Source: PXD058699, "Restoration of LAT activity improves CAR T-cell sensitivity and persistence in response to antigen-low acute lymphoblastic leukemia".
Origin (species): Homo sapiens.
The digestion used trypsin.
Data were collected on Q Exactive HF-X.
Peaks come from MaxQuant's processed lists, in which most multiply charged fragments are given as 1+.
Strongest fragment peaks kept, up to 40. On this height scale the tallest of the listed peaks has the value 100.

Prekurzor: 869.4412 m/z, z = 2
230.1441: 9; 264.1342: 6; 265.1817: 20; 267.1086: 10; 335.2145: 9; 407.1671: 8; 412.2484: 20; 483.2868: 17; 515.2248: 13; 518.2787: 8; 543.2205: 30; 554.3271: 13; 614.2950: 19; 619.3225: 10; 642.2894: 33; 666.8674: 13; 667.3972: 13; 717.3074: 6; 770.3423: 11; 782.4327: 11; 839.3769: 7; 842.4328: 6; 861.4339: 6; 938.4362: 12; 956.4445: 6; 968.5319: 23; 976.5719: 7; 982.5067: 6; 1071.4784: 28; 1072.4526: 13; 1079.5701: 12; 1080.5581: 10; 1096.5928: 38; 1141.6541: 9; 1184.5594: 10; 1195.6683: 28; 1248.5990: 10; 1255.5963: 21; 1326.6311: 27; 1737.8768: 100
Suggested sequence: FEEHVQSVDIAAFNK(+4)
Match confidence: 99%
Elemental formula: C78H112[2H]4N20O25; Monoisotopic mass: 1736.8672 Da; Matched intensity: 81%; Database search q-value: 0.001; Protein: Elongation factor 1-delta (EEF1D, P29692); Species: Homo sapiens
Fragment annotation: y2 (265.1817); internal-EH (267.1086); y3 (412.2484); y4 (483.2868); a4 (515.2248); b4 (543.2205); y5 (554.3271); a5 (614.2950); b5 (642.2894); y12 2+ (666.8674); y6 (667.3972); b6 (770.3423); y7 (782.4327); b7-H2O (839.3769); b8-H2O (938.4362); b8 (956.4445); y9 (968.5319); b9 (1071.4784); y10-NH3 (1079.5701); y10 (1096.5928); b10 (1184.5594); y11 (1195.6683); b11 (1255.5963); b12 (1326.6311); precursor (1737.8768)